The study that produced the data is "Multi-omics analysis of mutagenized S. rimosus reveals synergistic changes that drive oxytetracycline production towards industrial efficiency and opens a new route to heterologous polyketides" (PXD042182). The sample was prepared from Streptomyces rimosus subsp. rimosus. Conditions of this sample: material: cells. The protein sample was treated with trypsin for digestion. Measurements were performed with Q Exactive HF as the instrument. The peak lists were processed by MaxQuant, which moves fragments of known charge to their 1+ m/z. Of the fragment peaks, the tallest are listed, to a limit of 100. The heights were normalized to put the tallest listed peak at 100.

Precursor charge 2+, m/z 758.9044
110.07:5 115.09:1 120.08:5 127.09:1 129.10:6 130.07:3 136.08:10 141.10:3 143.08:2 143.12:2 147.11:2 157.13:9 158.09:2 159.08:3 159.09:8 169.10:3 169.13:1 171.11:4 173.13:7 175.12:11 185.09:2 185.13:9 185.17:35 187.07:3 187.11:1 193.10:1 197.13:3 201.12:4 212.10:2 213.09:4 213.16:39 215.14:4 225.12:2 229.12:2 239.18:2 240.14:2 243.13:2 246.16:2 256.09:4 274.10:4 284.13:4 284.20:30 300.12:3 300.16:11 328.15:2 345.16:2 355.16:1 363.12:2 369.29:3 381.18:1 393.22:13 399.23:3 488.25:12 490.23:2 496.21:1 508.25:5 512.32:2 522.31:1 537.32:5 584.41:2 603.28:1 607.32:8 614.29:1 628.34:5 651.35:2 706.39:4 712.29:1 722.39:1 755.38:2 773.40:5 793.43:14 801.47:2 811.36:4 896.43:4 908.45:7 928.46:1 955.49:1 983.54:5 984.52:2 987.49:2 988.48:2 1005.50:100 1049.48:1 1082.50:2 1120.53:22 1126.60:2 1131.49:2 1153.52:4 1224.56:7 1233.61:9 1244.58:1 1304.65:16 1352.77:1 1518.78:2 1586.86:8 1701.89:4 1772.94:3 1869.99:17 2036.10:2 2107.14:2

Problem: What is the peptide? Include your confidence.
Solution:
1. LVALDPDSVVDFAR (prob. 0.99)

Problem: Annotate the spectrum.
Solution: immonium F (120.08); VA-28 internal (143.12); AL-28 internal (157.13); y1-17 (158.09); SV-18 internal (169.10); VA internal (171.11); y1 (175.12); DP-28 internal (185.09); AL internal (185.13); a2 (185.17); SV internal (187.11); LD-28 internal (201.12); DP internal (213.09); b2 (213.16); LD internal (229.12); y2 (246.16); b3 (284.20); PDS internal (300.12); ALD internal (300.16); y3 (393.22); y4 (508.25); y5 (607.32); y6 (706.39); y7 (793.43); y8 (908.45); y9-18 (987.49); y9-17 (988.48); y9 (1005.50); y10 (1120.53); y11 (1233.61); y12 (1304.65)

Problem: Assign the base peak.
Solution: The ion observed at m/z 1005.50 is y9. It represents the last 9 residues (PDSVVDFAR), charge 1+.

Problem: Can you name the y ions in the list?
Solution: y1, y2, y3, y4, y5, y6, y7, y8, y9, y10, y11 and y12.

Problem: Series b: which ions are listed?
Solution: b2 and b3.